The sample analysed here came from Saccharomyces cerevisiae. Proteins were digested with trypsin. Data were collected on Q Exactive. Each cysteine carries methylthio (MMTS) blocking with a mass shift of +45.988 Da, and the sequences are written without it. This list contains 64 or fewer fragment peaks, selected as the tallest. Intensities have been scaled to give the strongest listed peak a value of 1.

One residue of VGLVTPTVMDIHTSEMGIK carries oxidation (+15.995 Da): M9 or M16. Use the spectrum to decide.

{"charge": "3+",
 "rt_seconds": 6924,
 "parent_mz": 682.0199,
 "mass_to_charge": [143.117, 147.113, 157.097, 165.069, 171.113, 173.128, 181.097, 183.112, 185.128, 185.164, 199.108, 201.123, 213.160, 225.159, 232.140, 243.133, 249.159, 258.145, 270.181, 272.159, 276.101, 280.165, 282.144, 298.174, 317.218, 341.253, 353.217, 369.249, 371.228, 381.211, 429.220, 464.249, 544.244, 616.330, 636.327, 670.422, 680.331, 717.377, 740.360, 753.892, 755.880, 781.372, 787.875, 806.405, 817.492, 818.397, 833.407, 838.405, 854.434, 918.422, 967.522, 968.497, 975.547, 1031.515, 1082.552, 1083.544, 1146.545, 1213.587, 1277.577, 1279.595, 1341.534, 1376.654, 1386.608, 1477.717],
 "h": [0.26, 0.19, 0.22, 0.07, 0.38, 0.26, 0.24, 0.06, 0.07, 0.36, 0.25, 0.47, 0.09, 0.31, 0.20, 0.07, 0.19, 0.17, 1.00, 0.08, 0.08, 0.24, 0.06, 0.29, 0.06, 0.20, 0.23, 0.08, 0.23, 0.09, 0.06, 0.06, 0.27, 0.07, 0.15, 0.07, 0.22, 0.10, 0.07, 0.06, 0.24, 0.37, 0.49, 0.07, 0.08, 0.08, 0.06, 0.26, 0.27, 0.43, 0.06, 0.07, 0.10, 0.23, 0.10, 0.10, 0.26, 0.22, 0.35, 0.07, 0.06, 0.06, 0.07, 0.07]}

M16 accounts for y7 at 781.372, y8 at 918.422 and y10 at 1146.545, which M9 cannot do. M16 is the site: VGLVTPTVMDIHTSEM[Oxidation]GIK.

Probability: 99%
Peak identities: 147.113 = y1; 317.218 = y3; 464.249 = y4; 680.331 = y6; 781.372 = y7; 918.422 = y8; 1031.515 = y9; 1146.545 = y10; 1277.577 = y11; 1376.654 = y12; 1477.717 = y13; 787.875 = y14 2+; 838.405 = y15 2+; 157.097 = b2; 270.181 = b3; 369.249 = b4; 616.330 = y6-CH4SO; 854.434 = y8-CH4SO; 967.522 = y9-CH4SO; 1082.552 = y10-CH4SO; 1213.587 = y11-CH4SO; 755.880 = y14-CH4SO 2+; 806.405 = y15-CH4SO 2+; 717.377 = b14-H2O 2+; 341.253 = a4; 280.165 = internal VTP-H2O; 298.174 = internal VTP; 371.228 = internal GLVT; 544.244 = internal PTVMD